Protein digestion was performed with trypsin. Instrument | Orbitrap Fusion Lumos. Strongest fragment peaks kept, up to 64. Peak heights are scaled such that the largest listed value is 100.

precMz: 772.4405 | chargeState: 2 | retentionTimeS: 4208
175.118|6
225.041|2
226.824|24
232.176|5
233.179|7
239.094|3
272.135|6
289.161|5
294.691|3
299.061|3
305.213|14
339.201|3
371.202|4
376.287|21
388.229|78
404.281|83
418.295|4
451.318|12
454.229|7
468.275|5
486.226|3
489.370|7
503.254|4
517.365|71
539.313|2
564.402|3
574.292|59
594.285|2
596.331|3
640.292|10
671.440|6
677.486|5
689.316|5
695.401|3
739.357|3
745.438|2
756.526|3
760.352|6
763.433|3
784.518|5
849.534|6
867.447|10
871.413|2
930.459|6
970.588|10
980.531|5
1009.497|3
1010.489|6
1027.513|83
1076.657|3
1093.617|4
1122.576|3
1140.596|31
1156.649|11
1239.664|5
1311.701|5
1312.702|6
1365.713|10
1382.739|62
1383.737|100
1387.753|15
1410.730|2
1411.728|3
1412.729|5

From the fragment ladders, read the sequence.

The precursor is at m/z 772.4405, its charge is 2+, and its neutral mass is 1542.866 Da.

y series, C-terminal end first, starting from the mass of water plus a proton (19.018):
y1 175.118: +156.100 = R
y(n) 289.161: +114.043 = perhaps N, or G + G
y(n) 388.229: +99.068 = V
y(n) 503.254: +115.025 = D
y(n) 574.292: +71.038 = A
y(n) 689.316: +115.024 = D
y(n) 760.352: +71.036 = A
y(n) 930.459: +170.107 = tentatively A + V, or G + L/I, order unknown
y(n) 1027.513: +97.054 = P
y(n) 1140.596: +113.083 = L/I
What is left from the last y ion to MH+: 403.28 = V with the terminal +304.21

b ladder, starting at 1.007 for a proton, read from the N-terminus:
b1 404.281: +403.274 = V with the terminal +304.21
b2 517.365: +113.084 = L/I
b4 671.440: +154.075 = tentatively G + P, order unknown
b5 784.518: +113.078 = L/I
b(n) 970.588: +186.070 = tentatively W, or A + D, or E + G, order unknown
b(n) 1156.649: +186.061 = tentatively W, or A + D, or E + G, order unknown

Between the cleavages of b 671.440 and y 930.459, by the precursor mass: 57.02 = G

Partial sequence: (+304.21)-VLPGLADADV{114.043}R. I and L are not distinguished.

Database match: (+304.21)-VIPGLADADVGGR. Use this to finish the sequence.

114.043 Da is GG, whose residues add up to 114.043.
Calculated mass 1542.869 Da; observed 1542.866 Da.

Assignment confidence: confident
Fragment assignments:
y1	175.118
y3-NH3	272.135
y3	289.161
whole tag	305.213
internal PGLA	339.201
y4-NH3	371.202
a1	376.287
y4	388.229
b1	404.281
internal PGLAD	454.229
y5-NH3	486.226
a2	489.370
y5	503.254
b2	517.365
y6	574.292
b4	671.440
y7	689.316
a5	756.526
y8	760.352
precursor-H2O^2	763.433
b5	784.518
y10	930.459
b7	970.588
y11-H2O	1009.497
y11-NH3	1010.489
y11	1027.513
y12-H2O	1122.576
y12	1140.596
b9	1156.649
Likely interfering peptide: (+304.21)-YAGVGDIIK(+304.21)/2 at m/z 772.47, with y1 451.318, b2 539.313, y2 564.402, b3 596.331, y3 677.486, b4 695.401, y5 849.534, b6 867.447, b7 980.531, y8 1076.657, b8 1093.617